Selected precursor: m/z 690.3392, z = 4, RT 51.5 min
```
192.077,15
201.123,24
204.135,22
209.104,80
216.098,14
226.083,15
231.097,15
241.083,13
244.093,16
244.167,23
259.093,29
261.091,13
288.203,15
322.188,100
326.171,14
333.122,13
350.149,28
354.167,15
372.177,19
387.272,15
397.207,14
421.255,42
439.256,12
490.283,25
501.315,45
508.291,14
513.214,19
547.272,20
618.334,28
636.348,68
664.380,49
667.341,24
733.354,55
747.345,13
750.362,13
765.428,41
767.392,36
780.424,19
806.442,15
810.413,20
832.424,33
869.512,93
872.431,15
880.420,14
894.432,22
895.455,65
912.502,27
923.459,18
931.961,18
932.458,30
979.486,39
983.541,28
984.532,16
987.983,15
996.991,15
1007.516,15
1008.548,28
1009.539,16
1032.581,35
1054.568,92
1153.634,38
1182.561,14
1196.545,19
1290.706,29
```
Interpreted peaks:
b2 209.104
int SQ 216.098
int EN-18 226.083
int EN 244.093
int ME 261.091
y2 288.203
b3 322.188
y3 387.272
b4 421.255
b5-18 490.283
y4 501.315
b5 508.291
b6-18 618.334
b6 636.348
y5 664.380
b7-17 750.362
y6 765.428
b7 767.392
y14^2 810.413
y7 912.502
y16-17^2 923.459
y16^2 931.961
y16^2 13C 932.458
y8 983.541
y17-17^2 987.983
y9 1054.568
y10 1153.634
y11 1290.706
Potential peptides:
1. AHIVSQMENESNQHVAAFTYNVLR | almost certain
Calculated monoisotopic mass: 2757.3293 Da
Mass error: -0.6 ppm
Share of listed intensity explained: 52%
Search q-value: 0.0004
Residues the ladder does not order: A1-H2, N9-E10, S11-Q13, L23-R24

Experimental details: Cleaved with trypsin. Acquired with HCD fragmentation.